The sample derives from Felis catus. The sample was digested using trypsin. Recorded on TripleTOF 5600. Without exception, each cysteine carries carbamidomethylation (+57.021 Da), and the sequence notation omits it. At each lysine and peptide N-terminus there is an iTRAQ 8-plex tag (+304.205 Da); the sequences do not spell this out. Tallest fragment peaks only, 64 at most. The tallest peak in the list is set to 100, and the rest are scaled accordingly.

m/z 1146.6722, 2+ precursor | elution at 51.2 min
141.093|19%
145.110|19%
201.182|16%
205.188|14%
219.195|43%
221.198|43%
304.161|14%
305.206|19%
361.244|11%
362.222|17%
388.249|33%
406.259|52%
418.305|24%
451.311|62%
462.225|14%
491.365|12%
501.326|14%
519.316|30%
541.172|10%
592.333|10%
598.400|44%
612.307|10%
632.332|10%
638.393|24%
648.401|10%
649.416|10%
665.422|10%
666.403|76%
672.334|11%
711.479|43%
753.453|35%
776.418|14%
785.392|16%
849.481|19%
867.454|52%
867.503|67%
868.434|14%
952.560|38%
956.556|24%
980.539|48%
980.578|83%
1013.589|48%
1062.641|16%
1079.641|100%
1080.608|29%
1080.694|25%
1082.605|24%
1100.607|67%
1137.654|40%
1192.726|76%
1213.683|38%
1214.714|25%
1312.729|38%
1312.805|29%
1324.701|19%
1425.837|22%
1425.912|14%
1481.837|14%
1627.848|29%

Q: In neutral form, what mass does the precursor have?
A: Result 2291.330 Da; calc: (m/z − 1.00728) × 2.

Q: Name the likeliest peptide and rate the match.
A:
1. TLFSNIVLSGGSTLFK	secure, 99%

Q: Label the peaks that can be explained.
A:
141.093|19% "?"
145.110|19% "?"
201.182|16% "?"
205.188|14% "?"
219.195|43% "?"
221.198|43% "?"
304.161|14% "?"
305.206|19% "?"
361.244|11% "?"
362.222|17% "?"
388.249|33% "?"
406.259|52% "b(1)"
418.305|24% "?"
451.311|62% "y(1)"
462.225|14% "?"
491.365|12% "?"
501.326|14% "b(2)-18"
519.316|30% "?"
541.172|10% "?"
592.333|10% "?"
598.400|44% "?"
612.307|10% "?"
632.332|10% "?"
638.393|24% "?"
648.401|10% "b(3)-18"
649.416|10% "?"
665.422|10% "?"
666.403|76% "b(3)"
672.334|11% "?"
711.479|43% "y(3)"
753.453|35% "b(4)"
776.418|14% "?"
785.392|16% "?"
849.481|19% "b(5)-18"
867.454|52% "?"
867.503|67% "b(5)"
868.434|14% "?"
952.560|38% "?"
956.556|24% "y(6)"
980.539|48% "?"
980.578|83% "b(6)"
1013.589|48% "y(7)"
1062.641|16% "?"
1079.641|100% "b(7)"
1080.608|29% "?"
1080.694|25% "?"
1082.605|24% "y(8)-18"
1100.607|67% "y(8)"
1137.654|40% "prec-18(2+)"
1192.726|76% "b(8)"
1213.683|38% "?"
1214.714|25% "?"
1312.729|38% "?"
1312.805|29% "?"
1324.701|19% "?"
1425.837|22% "y(11)"
1425.912|14% "?"
1481.837|14% "?"
1627.848|29% "?"

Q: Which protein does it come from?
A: Actin related protein 1A (ACTR1A, A0ABI7XAL7), residues 293 to 308.

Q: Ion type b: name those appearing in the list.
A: b1, b3, b4, b5, b6, b7 and b8.

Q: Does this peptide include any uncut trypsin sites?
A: Missed sites: 0.

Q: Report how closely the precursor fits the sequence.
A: Since the calculated m/z is 1146.6748, the error works out to -2.3 ppm.